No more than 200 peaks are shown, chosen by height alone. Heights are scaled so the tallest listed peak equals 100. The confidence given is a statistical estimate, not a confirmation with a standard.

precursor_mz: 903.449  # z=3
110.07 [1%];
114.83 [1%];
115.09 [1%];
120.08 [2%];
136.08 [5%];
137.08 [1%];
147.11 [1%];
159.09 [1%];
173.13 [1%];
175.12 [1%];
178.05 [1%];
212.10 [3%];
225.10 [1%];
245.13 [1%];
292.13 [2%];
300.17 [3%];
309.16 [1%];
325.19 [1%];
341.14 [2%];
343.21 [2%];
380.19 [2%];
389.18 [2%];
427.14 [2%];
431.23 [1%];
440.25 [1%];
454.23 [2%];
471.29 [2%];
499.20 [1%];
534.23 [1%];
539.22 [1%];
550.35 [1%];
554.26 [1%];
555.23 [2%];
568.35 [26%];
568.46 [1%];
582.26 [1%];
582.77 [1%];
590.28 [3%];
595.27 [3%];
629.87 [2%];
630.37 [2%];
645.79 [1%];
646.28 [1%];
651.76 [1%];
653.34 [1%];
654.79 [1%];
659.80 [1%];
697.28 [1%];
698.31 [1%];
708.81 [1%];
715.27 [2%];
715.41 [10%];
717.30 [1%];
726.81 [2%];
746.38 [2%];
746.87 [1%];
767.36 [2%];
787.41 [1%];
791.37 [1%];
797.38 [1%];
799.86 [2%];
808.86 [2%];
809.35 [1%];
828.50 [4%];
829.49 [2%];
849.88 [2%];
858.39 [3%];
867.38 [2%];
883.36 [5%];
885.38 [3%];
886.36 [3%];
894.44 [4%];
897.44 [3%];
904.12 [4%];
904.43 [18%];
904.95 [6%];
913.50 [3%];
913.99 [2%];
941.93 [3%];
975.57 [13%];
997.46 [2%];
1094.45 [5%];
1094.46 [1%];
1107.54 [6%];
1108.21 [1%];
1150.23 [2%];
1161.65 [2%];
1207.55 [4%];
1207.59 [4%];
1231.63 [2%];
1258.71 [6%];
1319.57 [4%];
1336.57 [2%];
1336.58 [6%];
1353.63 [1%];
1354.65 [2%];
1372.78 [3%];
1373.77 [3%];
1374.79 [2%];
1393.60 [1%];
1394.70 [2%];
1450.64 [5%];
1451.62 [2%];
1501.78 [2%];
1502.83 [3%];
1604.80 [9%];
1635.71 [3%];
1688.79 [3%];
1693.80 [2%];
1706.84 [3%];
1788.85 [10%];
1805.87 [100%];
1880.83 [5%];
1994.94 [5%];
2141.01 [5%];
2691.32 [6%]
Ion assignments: Imm-H = 110.07, Imm-F = 120.08, y1 = 147.11, int. GGP = 212.10, int. PPN = 309.16, int. PNL = 325.19, int. EGGP = 341.14, int. PAPN = 380.19, b3 = 427.14, int. PSVF = 431.23, int. PNLE = 454.23, y4 = 471.29, b9-17^2 = 539.22, b4 = 555.23, y5 = 568.35, b10-18^2 = 595.27, y11^2 = 629.87, b11-18^2 = 659.80, b5 = 715.27, y6 = 715.41, b13-17^2 = 717.30, b15-18^2 = 808.86, y7 = 828.50, b16-18^2 = 858.39, b16^2 = 867.38, b7 = 883.36, precursor-18^3 = 897.44, y17^2 = 913.50, y17^2 isotope = 913.99, y8 = 975.57, b18^2 = 997.46, b9 = 1094.45, y10 = 1161.65, b10 = 1207.55, y11 = 1258.71, b11-17 = 1319.57, b11 = 1336.58, y13 = 1372.78, b12 = 1393.60, b13 = 1450.64, y14 = 1501.78, b17 = 1880.83, b19 = 2141.01
Assignment: EC[+57.0215]HKC[+57.0215]PAPNLEGGPSVFIFPPNIK - 99%
Mods: carbamidomethylation on C2 and carbamidomethylation on C5 | Molecular formula: C122H186N32O34S2 | Explained intensity: 36% | Backbone bonds with an ion: 16 of 23 | Observed mass: 2707.325 Da | Stretches of unproven order: E1-H3, P6-A7, P8-N9, S15-V16, P21-I23

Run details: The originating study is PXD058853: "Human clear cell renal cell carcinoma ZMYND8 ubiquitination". This sample is of Homo sapiens origin. Recorded for this sample: strain: HEK293T; material: cell lysate immunoprecipitate; genotype: overexpression of tagged ZMYND8, ubiquitin and SPOP. The protease here was trypsin. Run on LTQ Orbitrap Elite. The peak lists were processed by MaxQuant, which moves fragments of known charge to their 1+ m/z.